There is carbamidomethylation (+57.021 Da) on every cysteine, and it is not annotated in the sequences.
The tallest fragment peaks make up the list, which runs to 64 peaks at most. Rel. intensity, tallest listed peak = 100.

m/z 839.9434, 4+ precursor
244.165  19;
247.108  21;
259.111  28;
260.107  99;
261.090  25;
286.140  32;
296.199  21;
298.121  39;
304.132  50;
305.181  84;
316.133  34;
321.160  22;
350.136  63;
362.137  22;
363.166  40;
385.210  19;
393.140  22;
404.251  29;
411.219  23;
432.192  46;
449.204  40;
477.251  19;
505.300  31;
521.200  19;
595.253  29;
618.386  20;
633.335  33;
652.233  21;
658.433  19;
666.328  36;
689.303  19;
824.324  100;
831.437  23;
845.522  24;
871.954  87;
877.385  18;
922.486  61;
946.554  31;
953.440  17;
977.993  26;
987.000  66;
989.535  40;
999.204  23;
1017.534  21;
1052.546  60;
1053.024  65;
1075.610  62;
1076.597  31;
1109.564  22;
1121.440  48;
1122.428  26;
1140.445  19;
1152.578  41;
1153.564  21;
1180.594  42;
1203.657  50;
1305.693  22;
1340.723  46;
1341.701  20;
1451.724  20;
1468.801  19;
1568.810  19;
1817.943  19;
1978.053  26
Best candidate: AQYGEVVGQGYKVPVVDVQHQETGAVLTVSAK
Estimated confidence: 90%
Lower-ranked matches: none
Mods: none
Elemental formula: C149H238N40O48
Theoretical neutral mass: 3355.7412 Da
Intensity explained: 32%
Bonds covered: 13 of 31
Protein match: Uncharacterized protein (LtaPh_2719700, A0A640KKQ5)
Protein's organism: Leishmania tarentolae
Neutral mass: 3355.744 Da
Order not fixed by the main ion series: A1-Y3, G4-V7, G8-V13, P14-V18, G24-V26, S30-K32
Fragment assignments:
244.165  19 "none";
247.108  21 "none";
259.111  28 "none";
260.107  99 "none";
261.090  25 "none";
286.140  32 "int GEV";
296.199  21 "int VPV";
298.121  39 "none";
304.132  50 "none";
305.181  84 "y3";
316.133  34 "none";
321.160  22 "none";
350.136  63 "int YGE";
362.137  22 "none";
363.166  40 "b3";
385.210  19 "int GEVV";
393.140  22 "none";
404.251  29 "y4";
411.219  23 "none";
432.192  46 "none";
449.204  40 "int YGEV";
477.251  19 "none";
505.300  31 "y5";
521.200  19 "none";
595.253  29 "none";
618.386  20 "y6";
633.335  33 "none";
652.233  21 "none";
658.433  19 "none";
666.328  36 "none";
689.303  19 "none";
824.324  100 "none";
831.437  23 "none";
845.522  24 "y9";
871.954  87 "none";
877.385  18 "none";
922.486  61 "none";
946.554  31 "y10";
953.440  17 "none";
977.993  26 "none";
987.000  66 "none";
989.535  40 "y19^2+";
999.204  23 "none";
1017.534  21 "none";
1052.546  60 "none";
1053.024  65 "none";
1075.610  62 "y11";
1076.597  31 "none";
1109.564  22 "none";
1121.440  48 "none";
1122.428  26 "none";
1140.445  19 "none";
1152.578  41 "none";
1153.564  21 "none";
1180.594  42 "none";
1203.657  50 "y12";
1305.693  22 "y25^2+";
1340.723  46 "y13";
1341.701  20 "none";
1451.724  20 "y14-NH3";
1468.801  19 "y14";
1568.810  19 "none";
1817.943  19 "none";
1978.053  26 "y19"

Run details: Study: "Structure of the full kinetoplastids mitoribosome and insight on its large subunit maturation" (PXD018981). The study's record names Leishmania tarentolae and Trypanosoma cruzi cruzi. Proteolysis was carried out with trypsin. Tandem mass spectra were obtained on Q Exactive by means of HCD fragmentation.